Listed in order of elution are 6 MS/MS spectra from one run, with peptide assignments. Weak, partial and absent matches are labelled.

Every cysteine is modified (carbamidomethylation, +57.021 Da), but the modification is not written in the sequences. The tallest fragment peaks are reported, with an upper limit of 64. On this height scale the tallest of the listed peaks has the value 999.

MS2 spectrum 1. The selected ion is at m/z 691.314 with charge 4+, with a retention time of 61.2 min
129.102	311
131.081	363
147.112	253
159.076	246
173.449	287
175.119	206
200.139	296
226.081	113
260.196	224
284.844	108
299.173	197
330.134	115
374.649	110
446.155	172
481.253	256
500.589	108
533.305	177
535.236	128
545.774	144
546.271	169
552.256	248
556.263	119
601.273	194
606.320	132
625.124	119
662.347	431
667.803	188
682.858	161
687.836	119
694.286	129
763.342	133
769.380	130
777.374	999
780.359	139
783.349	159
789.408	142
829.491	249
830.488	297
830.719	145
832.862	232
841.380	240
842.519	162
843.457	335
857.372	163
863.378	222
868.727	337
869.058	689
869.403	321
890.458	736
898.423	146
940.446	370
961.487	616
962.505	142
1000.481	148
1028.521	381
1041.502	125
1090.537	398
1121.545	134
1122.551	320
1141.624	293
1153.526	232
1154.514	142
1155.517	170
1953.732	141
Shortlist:
- ASN(deam)GNARPETVTNDDEEALDEETKR, 30%
- ASNGN(deam)ARPETVTNDDEEALDEETKR, 5%
Labelled peaks, taking the likeliest candidate: 777.374 y6+, 890.458 y7+, 869.058 y23+++ isotope, 961.487 y8+, 662.347 y5+, 1090.537 y9+, 131.081 a2+, 868.727 y23+++, 481.253 y8++, 159.076 b2+, 832.862 y14++, 863.378 b24+++, 175.119 y1+, 667.803 y11++, 533.305 y4+, 446.155 TNDD internal, 546.271 y9++ isotope, 545.774 y9++

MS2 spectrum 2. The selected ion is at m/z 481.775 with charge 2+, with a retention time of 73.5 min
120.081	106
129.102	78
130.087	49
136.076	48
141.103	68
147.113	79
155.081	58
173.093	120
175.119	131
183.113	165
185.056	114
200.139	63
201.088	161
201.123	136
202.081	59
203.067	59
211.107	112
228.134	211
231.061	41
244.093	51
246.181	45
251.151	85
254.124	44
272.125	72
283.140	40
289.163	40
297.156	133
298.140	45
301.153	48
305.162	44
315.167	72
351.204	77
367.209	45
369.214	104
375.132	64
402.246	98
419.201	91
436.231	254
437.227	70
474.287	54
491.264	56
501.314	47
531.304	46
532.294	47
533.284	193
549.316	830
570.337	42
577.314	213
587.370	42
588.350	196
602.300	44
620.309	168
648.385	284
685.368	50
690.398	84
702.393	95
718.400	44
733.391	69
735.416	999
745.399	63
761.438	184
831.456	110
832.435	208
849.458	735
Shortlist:
- INSVINRF, 99%
Theoretical neutral mass: 961.5345 Da
Matched intensity: 55%
Species: Homo sapiens
Labelled peaks: 735.416 y6+, 549.316 y4+, 849.458 y7+, 648.385 y5+, 436.231 y3+, 228.134 b2+, 832.435 y7-NH3+, 297.156 b3-H2O+, 211.107 b2-NH3+, 831.456 y7-H2O+, 120.081 imm F, 419.201 y3-NH3+, 315.167 b3+, 200.139 a2+, 202.081 NS internal, 301.153 NSV internal, 532.294 y4-NH3+, 531.304 y4-H2O+, 298.140 b3-NH3+, 305.162 y2-NH3+, 283.140 NSV-H2O internal

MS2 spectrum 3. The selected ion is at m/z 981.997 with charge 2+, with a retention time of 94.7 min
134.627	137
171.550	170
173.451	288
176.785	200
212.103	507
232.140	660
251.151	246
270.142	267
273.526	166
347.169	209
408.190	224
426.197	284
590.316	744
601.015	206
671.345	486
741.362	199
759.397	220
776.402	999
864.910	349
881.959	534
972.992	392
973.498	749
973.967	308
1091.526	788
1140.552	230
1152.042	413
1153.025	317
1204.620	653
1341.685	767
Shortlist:
- EAPNPIHLTVDTSLQN(deam)GR, 90%
Theoretical neutral mass: 1961.9807 Da
Matched intensity: 64%
Species: Homo sapiens
Labelled peaks: 776.402 y7+, 1091.526 y10+, 1341.685 y12+, 973.498 b9+, 232.140 y2+, 1204.620 y11+, 881.959 y16++, 212.103 PN internal, 671.345 y12++, 972.992 precursor-H2O++, 270.142 a3+, 251.151 IH internal, 347.169 y3+, 741.362 b7-H2O+

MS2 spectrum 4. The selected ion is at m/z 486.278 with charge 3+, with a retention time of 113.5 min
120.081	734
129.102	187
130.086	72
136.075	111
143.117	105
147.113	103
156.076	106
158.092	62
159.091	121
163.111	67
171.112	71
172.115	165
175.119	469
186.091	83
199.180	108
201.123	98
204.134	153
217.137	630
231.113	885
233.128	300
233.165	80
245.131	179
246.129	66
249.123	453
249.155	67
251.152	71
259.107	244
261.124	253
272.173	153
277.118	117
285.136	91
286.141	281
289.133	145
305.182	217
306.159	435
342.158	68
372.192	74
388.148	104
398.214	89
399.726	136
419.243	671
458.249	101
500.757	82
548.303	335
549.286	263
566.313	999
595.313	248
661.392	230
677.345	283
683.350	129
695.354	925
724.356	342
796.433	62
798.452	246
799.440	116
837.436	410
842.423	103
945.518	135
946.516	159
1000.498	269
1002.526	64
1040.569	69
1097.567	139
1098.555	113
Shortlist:
- LGDLLFHISGVTGK, 99%
Theoretical neutral mass: 1455.8086 Da
Matched intensity: 22%
Species: Homo sapiens
Labelled peaks: 120.081 imm F, 548.303 y6+, 286.141 b3+, 798.452 y8+, 661.392 y7+, 305.182 y3+, 129.102 y1-H2O+, 946.516 y9+ isotope, 204.134 y2+, 399.726 y8++, 945.518 y9+, 143.117 a2+, 147.113 y1+, 130.086 y1-NH3+, 171.112 b2+, 796.433 b7+

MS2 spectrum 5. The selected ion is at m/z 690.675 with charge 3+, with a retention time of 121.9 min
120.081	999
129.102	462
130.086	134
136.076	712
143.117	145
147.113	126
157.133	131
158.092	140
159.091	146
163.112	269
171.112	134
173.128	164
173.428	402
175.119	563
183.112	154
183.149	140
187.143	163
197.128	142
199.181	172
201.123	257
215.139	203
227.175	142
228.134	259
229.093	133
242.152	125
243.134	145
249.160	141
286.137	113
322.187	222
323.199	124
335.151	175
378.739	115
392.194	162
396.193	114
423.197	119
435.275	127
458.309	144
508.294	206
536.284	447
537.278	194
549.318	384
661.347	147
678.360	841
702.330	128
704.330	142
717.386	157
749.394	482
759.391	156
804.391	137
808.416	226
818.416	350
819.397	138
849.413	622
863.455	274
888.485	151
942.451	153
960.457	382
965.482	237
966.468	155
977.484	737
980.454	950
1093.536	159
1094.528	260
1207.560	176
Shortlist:
- LGEVHPSEMINNAENLFR, 99%
Theoretical neutral mass: 2069.0000 Da
Matched intensity: 49%
Species: Homo sapiens
Labelled peaks: 120.081 imm F, 980.454 b9+, 678.360 y5+, 977.484 y8+, 849.413 b8+, 175.119 y1+, 749.394 y6+, 536.284 b5+, 549.318 y4+, 960.457 y8-NH3+, 228.134 IN internal, 322.187 y2+, 537.278 y9-NH3++, 1093.536 b10+, 143.117 a2+, 158.092 y1-NH3+, 171.112 b2+, 229.093 NN internal, 435.275 y3+, 423.197 GEVH internal

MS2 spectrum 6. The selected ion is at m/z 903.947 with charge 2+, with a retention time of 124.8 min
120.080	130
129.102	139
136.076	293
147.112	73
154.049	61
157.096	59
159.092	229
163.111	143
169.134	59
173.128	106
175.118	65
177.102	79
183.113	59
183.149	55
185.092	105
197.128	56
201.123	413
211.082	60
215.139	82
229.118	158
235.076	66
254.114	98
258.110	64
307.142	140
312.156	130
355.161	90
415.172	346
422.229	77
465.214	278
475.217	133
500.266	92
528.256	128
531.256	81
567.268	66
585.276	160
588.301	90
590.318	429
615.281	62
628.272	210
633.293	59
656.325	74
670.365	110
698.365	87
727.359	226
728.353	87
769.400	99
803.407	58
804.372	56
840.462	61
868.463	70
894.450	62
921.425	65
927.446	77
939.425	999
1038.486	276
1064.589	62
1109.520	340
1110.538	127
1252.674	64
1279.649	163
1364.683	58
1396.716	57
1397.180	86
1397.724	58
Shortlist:
- GFGH(ox)IGIAVPDVYSACK, 70%
Labelled peaks: 939.425 y8+, 590.318 b12++, 415.172 b4+, 1109.520 y10+, 136.076 imm Y, 465.214 y4+, 1038.486 y9+, 628.272 y5+, 1279.649 y12+, 585.276 b6+, 307.142 y2+, 129.102 y1-H2O+, 475.217 PDVY internal, 312.156 VPD internal, 120.080 imm F, 528.256 b5+, 670.365 a7+, 769.400 b8+, 698.365 b7+, 177.102 a2+, 147.112 y1+, 868.463 b9+, 567.268 b6-H2O+, 921.425 y8-H2O+, 211.082 GH(ox) internal, 169.134 VP-CO internal, 197.128 VP internal

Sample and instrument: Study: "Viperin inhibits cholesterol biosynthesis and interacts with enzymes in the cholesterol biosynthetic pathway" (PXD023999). Taxon: Homo sapiens. The sample: strain: HEK293T; material: cells; genotype: 3x-FLAG-viperin overexpression; treatment: anti-FLAG pull-down; extract: anti-FLAG immunoprecipitation. Digestion: trypsin. Tandem mass spectra were obtained on Orbitrap Fusion by means of HCD fragmentation.